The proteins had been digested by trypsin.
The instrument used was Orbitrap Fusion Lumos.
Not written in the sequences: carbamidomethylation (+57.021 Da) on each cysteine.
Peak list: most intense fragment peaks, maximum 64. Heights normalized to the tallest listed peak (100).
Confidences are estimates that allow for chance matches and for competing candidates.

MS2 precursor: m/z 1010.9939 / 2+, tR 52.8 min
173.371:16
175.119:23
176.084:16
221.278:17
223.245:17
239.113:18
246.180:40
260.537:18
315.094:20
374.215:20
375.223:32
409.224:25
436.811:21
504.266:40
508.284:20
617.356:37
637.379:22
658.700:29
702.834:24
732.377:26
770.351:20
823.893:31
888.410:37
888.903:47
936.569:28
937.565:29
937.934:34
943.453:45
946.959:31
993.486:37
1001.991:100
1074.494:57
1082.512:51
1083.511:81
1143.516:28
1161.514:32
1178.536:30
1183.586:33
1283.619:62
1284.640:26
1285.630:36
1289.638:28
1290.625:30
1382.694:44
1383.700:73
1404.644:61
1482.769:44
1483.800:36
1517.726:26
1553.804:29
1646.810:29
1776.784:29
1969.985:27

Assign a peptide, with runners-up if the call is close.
{"ETEGLRQEMSKDLEEVK": "99%"}

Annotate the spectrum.
y2 at 246.18, y3 at 375.22, y4 at 504.27, y5 at 617.36, y6 at 732.38, b8 at 943.45, b9 at 1074.49, b10 at 1161.51, b11 at 1289.64, b12 at 1404.64, b12^2+ at 702.83, b13 at 1517.73, b14^2+ at 823.89, b15^2+ at 888.41, b16^2+ at 937.93, b10-H2O at 1143.52, p-H2O^2+ at 1001.99

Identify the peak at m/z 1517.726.
It is b13 at m/z 1517.726: the first 13 residues (ETEGLRQEMSKDL), charge 1+.

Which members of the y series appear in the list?
y2, y3, y4, y5 and y6.